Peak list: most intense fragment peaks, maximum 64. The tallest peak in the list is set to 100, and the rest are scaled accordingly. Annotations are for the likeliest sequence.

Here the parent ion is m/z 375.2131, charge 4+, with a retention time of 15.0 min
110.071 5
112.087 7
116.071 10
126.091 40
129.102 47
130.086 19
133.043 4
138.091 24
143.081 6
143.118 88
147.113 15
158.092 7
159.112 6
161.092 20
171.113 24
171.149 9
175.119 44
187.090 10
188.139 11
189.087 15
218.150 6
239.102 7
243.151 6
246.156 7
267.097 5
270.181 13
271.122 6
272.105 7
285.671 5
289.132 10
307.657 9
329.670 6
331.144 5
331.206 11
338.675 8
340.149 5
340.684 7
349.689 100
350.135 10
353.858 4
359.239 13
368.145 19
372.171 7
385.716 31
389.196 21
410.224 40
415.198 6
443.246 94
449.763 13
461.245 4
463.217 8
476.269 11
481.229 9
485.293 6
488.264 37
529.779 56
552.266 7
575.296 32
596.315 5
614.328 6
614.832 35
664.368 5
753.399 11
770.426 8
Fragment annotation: y1 (175.119), y3^3 (130.086), y4 (485.293), y4^2 (243.151), y7 (770.426), y7^2 (385.716), y8^2 (449.763), y9^2 (529.779), y10^2 (614.832), y10^3 (410.224), y11^2 (664.368), y11^3 (443.246), y12^3 (476.269), b2 (171.113), b3 (270.181), y1-17 (158.092), y7-17 (753.399), a2 (143.118), int TS-28 (161.092), int TS (189.087), int C[Carbamidomethyl]K (289.132), int K[Acetyl]C[Carbamidomethyl] (331.144), int PTSPGR (596.315), Imm-R-17 (112.087), Imm-K(ac)-17 (126.091), Imm-C(cam) (133.043)
Possible identities:
1. AVVK[Acetyl]C[Carbamidomethyl]KPTSPGRR, probable
2. [Acetyl]-AVVKC[Carbamidomethyl]KPTSPGRR, unlikely
Positional isomers that this scan does not fully resolve.
Mass error: -0.8 ppm
Matched intensity: 55%

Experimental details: Sample details: method: data-dependent acquisition. The proteins had been digested by trypsin. Fragmented using HCD.